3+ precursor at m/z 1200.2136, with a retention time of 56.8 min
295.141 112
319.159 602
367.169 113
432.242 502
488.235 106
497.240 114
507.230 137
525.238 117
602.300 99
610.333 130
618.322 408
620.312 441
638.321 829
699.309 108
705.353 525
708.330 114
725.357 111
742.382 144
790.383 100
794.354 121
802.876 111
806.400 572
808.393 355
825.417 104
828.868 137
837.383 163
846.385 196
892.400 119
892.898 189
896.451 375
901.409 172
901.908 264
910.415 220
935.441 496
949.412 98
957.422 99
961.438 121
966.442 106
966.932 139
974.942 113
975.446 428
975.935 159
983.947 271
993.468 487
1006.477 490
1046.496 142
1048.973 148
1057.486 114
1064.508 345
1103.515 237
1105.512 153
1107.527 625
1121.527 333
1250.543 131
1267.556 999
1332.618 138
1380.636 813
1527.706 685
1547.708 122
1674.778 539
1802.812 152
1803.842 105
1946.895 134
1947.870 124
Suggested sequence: unidentified
Neutral mass: 3597.619 Da

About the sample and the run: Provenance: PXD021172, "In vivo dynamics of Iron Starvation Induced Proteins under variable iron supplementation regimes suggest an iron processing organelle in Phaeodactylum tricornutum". Species: Phaeodactylum tricornutum. Experimental condition: material: cells. Proteins were proteolysed with trypsin. Instrument of acquisition: Q Exactive Plus.